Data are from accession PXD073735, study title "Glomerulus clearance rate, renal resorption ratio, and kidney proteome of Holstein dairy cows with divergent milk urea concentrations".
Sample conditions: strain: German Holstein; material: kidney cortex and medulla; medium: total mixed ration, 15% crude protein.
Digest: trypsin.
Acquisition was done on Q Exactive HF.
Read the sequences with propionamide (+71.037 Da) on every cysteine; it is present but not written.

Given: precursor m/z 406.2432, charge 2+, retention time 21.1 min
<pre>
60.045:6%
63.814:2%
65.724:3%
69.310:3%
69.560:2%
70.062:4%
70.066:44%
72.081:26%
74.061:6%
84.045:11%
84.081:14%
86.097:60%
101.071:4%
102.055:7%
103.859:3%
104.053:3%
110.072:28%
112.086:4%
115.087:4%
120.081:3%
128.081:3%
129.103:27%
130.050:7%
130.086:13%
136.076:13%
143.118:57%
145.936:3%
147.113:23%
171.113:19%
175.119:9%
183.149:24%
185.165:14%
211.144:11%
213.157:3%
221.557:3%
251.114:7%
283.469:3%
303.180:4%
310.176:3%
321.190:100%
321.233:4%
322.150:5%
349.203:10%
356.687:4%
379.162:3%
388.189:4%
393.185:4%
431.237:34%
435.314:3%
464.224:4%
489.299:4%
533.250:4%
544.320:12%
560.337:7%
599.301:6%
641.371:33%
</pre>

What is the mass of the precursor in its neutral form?
Neutral mass: 810.472 Da; formula: (m/z − 1.00728) × 2.

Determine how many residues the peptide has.
It contains 7 residues.

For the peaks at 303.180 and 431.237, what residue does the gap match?
The gap amounts to 128.057; the matching residue is glutamine (Q) at residue mass 128.059.

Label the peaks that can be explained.
321.19 = y5(2+), 86.10 = immonium L/I, 143.12 = a2, 70.07 = immonium P, 431.24 = y3, 641.37 = y5, 72.08 = immonium V, 183.15 = int(PI-CO), 171.11 = b2, 544.32 = y4, 211.14 = int(PI), 84.05 = immonium Q-NH3, 175.12 = y1, 303.18 = y2, 101.07 = immonium Q, 112.09 = immonium R-NH3

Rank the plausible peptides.
AVPIQQR (98%)

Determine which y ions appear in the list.
y1, y2, y3, y4 and y5.

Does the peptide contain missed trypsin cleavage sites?
None were missed.

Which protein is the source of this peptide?
Utrophin (UTRN, A0AAA9TJR2), residues 1854 to 1860.